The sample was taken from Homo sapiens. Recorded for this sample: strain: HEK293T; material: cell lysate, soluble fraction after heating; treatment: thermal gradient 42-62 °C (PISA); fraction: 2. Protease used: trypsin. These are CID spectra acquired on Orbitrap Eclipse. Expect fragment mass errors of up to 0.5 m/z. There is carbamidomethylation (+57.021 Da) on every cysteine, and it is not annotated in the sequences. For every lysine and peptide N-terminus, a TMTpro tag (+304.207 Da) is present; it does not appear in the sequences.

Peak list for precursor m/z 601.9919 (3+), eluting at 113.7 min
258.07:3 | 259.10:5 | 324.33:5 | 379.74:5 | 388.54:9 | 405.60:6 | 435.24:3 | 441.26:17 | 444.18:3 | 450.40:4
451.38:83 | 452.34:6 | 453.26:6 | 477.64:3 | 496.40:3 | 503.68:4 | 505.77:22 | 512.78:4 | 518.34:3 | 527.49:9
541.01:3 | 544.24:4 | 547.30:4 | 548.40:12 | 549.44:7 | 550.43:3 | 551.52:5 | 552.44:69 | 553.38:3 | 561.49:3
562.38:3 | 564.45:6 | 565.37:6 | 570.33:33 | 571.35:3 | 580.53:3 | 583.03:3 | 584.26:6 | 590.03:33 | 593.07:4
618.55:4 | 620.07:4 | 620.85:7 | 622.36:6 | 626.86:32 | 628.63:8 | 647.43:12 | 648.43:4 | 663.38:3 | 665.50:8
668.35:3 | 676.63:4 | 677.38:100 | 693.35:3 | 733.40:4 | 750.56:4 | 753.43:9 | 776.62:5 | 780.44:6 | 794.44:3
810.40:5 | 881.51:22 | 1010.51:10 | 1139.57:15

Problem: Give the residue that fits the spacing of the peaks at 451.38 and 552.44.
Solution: A difference of 101.06 is observed; it matches threonine (T), residue mass 101.05.

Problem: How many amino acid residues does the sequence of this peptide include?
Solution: Length: 10 residues.

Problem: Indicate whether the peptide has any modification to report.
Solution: No modification to report.

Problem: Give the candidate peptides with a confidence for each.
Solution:
- WMMGAEELTK [0.99]

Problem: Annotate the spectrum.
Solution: 677.38 [b9^2], 451.38 [y1], 552.44 [y2], 570.33 [b7^2], 626.86 [b8^2], 505.77 [b6^2], 881.51 [b5], 441.26 [b5^2], 1139.57 [b7], 647.43 [y3-18], 1010.51 [b6], 753.43 [b3], 665.50 [y3], 452.34 [y1 M+1], 622.36 [b2], 776.62 [y4-18], 810.40 [b4], 553.38 [y2 M+1]

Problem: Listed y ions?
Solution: y1, y2 and y3.

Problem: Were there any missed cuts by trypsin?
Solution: No missed sites.

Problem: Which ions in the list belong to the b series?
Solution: b2, b3, b4, b5, b6, b7, b8 and b9.